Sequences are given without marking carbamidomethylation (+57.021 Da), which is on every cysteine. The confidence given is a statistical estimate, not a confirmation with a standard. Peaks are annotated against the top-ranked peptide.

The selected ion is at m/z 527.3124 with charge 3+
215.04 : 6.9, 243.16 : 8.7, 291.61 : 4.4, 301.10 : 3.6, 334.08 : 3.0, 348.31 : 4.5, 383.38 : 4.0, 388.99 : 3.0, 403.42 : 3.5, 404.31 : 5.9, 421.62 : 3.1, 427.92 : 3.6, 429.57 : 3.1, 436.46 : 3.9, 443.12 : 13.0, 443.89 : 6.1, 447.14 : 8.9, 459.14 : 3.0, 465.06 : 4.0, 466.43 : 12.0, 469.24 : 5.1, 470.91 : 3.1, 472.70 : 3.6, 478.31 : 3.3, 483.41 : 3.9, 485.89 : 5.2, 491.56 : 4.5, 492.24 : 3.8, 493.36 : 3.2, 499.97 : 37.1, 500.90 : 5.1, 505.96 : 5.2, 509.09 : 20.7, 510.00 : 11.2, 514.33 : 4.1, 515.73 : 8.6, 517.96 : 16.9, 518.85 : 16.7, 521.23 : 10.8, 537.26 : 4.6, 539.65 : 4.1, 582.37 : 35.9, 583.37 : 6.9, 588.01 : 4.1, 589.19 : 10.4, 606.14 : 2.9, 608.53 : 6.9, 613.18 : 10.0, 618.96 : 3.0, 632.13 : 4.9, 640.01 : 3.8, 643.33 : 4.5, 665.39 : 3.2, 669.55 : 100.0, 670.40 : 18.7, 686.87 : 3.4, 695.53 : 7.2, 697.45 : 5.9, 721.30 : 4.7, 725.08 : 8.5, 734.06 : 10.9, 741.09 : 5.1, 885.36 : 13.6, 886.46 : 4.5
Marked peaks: 301.10 y3 | 582.37 y6 | 695.53 y7 | 348.31 y7++ | 613.18 y11++ | 669.55 y12++ | 734.06 y13++ | 243.16 b2 | 885.36 b7 | 443.12 b7++ | 499.97 b8++ | 725.08 y13-H2O++ | 583.37 y6 isotope | 886.46 b7 isotope
Putative peptide: LEIRPFELPALGPK
Probability: 99%
PTMs: none; Chemical formula: C75H122N18O19; Calculated mass: 1578.9134 Da; Error: +1.3 ppm; Explained intensity: 47%; Bonds covered: 6 of 13; Source protein: Enoyl reductase (ER) domain-containing protein (KP509_12G095400, A0A8T2TLK0); Protein's organism: Ceratopteris richardii

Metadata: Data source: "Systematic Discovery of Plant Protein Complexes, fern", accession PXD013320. Source organism: Ceratopteris richardii. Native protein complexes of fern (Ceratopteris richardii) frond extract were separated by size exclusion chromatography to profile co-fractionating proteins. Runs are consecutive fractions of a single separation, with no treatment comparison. The sample: run type: fraction series; material: frond extract; extract: native extract, size exclusion chromatography. Digestion enzyme: trypsin. Instrument for these spectra: Orbitrap Fusion. The fragment scans are low resolution (about ±0.5 m/z).